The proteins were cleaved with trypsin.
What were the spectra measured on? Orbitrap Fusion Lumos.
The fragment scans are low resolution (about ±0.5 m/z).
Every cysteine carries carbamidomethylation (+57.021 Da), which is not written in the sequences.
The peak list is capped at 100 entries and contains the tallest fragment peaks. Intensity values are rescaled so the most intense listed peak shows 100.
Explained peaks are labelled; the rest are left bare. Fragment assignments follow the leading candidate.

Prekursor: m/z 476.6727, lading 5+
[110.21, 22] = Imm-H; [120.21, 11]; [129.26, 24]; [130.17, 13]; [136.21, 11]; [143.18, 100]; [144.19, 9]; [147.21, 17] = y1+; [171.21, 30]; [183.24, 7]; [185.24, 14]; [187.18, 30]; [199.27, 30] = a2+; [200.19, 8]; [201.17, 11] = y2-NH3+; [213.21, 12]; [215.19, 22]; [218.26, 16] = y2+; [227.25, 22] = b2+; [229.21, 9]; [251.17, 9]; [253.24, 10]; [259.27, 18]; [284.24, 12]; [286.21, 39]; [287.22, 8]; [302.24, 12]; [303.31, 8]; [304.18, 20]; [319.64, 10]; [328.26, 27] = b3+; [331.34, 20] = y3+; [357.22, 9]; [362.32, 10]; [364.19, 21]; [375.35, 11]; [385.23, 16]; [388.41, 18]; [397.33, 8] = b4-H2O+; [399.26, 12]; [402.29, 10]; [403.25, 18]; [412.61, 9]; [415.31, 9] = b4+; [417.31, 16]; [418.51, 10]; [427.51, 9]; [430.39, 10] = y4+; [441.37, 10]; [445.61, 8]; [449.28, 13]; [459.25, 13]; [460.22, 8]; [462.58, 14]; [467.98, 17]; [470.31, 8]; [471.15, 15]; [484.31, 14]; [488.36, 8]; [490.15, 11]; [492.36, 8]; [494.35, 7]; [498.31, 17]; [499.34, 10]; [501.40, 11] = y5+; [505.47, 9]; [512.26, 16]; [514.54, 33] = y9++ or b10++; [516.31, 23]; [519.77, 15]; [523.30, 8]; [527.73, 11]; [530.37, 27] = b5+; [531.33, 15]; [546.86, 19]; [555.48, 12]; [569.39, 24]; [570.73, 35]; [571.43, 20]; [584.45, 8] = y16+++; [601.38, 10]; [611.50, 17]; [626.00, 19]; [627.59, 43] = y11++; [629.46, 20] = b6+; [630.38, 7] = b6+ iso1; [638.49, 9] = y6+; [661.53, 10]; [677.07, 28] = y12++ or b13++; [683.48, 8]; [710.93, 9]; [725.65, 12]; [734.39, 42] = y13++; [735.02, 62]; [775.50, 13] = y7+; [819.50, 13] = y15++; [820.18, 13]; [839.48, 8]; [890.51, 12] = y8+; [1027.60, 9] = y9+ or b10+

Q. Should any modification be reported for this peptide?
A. The answer is no.

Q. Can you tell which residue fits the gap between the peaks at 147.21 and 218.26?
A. A residue mass of 71.04, that of alanine (A), matches the observed gap of 71.05.

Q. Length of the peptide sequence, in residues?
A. A total of 22 residues.

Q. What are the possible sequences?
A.
- ILTSDVIGIDVLLHDHHAVLAK, near certain, 99%